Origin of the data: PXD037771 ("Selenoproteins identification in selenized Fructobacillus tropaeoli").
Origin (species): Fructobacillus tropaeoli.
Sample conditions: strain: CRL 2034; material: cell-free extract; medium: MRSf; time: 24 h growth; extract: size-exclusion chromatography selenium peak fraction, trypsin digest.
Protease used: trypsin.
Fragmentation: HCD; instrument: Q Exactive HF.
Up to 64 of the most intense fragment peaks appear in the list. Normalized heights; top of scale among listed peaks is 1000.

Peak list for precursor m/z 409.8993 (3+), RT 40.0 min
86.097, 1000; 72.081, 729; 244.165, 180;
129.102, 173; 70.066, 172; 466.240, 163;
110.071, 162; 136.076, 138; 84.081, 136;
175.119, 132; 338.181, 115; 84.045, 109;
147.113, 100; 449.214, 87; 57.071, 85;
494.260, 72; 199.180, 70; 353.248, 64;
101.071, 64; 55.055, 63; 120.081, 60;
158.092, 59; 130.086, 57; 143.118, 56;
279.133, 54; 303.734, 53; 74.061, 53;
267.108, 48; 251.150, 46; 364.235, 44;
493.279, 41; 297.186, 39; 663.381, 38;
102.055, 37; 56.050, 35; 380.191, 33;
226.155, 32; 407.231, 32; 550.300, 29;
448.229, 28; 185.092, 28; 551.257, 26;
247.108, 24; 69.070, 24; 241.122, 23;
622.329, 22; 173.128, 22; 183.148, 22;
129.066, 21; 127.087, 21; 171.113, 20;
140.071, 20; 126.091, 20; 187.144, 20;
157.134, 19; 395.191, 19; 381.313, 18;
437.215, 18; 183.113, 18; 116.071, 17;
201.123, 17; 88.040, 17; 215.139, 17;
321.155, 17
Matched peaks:
  175.119 y(1)
  338.181 y(2)
  466.240 y(3)
  622.329 y(5)
  364.235 b(3)
  493.279 b(4)
  663.381 b(6)
  158.092 y(1)-NH3
  321.155 y(2)-NH3
  448.229 y(3)-H2O
  449.214 y(3)-NH3
  199.180 a(2)
  143.118 int LG-CO
  171.113 int LG
  251.150 int LH
  267.108 int HE
  380.191 int LHE
  437.215 int HELG
  72.081 immonium V
  84.045 immonium E-H2O
  86.097 immonium L/I
  101.071 immonium Q
  102.055 immonium E
  110.071 immonium H
  136.076 immonium Y
Possible peptides:
- LLHELGVQYR	firm, 99%
Modified residues: none; Molecular formula: C56H90N16O15; Error: -0.9 ppm; Explained intensity: 63%; Bond coverage: 7 of 9; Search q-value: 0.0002; Protein's organism: Fructobacillus tropaeoli; Residues whose order the peaks leave open: L1-H3